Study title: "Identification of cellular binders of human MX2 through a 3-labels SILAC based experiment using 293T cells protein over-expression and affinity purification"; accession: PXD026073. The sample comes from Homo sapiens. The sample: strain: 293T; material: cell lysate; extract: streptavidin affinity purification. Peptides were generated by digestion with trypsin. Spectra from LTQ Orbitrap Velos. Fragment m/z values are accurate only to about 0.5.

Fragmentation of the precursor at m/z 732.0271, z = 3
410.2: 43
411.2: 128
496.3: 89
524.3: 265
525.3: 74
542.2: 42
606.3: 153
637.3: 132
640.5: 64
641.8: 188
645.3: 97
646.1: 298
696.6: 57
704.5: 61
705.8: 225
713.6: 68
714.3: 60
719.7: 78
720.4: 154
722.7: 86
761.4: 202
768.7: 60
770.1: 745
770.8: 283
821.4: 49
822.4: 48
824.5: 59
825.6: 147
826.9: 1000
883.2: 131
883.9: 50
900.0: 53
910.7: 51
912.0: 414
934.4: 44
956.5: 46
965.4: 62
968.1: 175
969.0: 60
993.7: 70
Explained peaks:
  410.2 y7^2+
  606.3 y10^2+
  641.8 y11^2+
  705.8 y12^2+
  770.1 y13^2+
  826.9 y14^2+
  912.0 y16^2+
  646.1 y17^3+
  542.2 b5
  761.4 y13-H2O^2+
  411.2 b4-H2O
  524.3 b5-H2O
  637.3 b6-H2O
  525.3 b5-H2O 13C
Candidate: EELGLIEQAYDNPHEALSR[Label:13C(6)15N(4)]
How sure: 0.99
Modifications: a heavy SILAC label on R19
Elemental formula: C88[13C]6H146N22[15N]4O34
Theoretical neutral mass: 2193.0577 Da
Precursor mass error: +0.8 ppm
Share of listed intensity explained: 64%
Backbone bonds with an ion: 8 of 18
Observed mass: 2193.059 Da